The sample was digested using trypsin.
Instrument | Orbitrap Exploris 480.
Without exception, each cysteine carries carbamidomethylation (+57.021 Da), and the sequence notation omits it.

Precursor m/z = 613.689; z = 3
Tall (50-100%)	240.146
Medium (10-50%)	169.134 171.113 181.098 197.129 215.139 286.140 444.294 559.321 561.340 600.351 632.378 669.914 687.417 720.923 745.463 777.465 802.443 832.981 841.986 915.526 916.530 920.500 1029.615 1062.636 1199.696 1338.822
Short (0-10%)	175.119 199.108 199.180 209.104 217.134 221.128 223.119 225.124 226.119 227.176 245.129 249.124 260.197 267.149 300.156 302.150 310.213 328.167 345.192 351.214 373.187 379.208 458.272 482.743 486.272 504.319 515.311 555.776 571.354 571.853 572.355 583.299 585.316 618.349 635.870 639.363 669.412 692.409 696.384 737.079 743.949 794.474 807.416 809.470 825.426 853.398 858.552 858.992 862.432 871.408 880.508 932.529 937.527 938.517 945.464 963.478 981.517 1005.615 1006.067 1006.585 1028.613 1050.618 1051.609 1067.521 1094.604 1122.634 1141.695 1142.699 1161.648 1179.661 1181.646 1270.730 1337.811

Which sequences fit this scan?
GVEIGLAHGFLLAGPFIK
Match probability: 0.99
Other possibilities: n/a

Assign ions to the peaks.
226.119,internal-AGP
260.197,y2
286.140,b3
300.156,internal-EIG
302.150,internal-GPF
373.187,internal-AGPF
379.208,internal-GLAH
504.319,y4
561.340,y5
600.351,y11^2
632.378,y6
635.870,y12^2
692.409,y13^2
720.923,y14^2
745.463,y7
777.465,y15^2
832.981,y16-H2O^2
841.986,y16^2
858.552,y8
981.517,b10
1005.615,y9
1062.636,y10
1094.604,b11
1199.696,y11
1270.730,y12

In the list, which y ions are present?
y2, y4, y5, y6, y7, y8, y9, y10, y11, y12, y13, y14, y15 and y16.

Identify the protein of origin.
Photosystem I reaction center subunit XI, chloroplastic (CHLRE_12g486300v5, A8IL32), residues 85 to 102.

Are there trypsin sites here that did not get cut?
Count: 0.